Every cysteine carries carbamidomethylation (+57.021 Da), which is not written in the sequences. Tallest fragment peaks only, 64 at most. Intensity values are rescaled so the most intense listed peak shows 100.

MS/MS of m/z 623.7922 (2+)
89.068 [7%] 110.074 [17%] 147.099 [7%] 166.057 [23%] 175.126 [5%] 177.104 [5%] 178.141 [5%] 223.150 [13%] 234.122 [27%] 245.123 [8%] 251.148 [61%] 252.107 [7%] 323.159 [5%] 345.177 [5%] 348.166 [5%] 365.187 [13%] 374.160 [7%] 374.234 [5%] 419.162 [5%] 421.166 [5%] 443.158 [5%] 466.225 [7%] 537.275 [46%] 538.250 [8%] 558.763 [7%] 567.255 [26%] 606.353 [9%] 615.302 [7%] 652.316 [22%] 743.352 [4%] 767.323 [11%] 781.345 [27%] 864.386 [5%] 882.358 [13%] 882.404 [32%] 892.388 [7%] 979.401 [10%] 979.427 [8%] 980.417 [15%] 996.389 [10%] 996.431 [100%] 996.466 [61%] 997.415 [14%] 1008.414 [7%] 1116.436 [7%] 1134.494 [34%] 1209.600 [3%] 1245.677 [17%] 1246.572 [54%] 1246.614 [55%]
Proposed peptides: {"IHNTEDGFASR": "99%"}
PTMs: none | Formula: C52H79N17O19 | Precursor error: -3.2 ppm | Explained intensity: 51% | Bonds covered: 7 of 10 | Protein: Urease accessory protein UreH (ureH, Q09067) | Residues: 85-95
Identified fragments:
* 223.15 = a2
* 245.12 = y2-NH3
* 251.15 = b2
* 252.11 = int. HN
* 348.17 = b3-NH3
* 365.19 = b3
* 537.28 = y5
* 567.26 = y10^2+
* 652.32 = y6
* 767.32 = b7
* 781.35 = y7
* 864.39 = y8-H2O
* 882.40 = y8
* 979.40 = y9-NH3
* 996.43 = y9
* 1246.57 = prec

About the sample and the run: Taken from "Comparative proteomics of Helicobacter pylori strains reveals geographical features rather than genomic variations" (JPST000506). Conditions of this sample: organism: Helicobacter pylori. Protein cleavage by trypsin.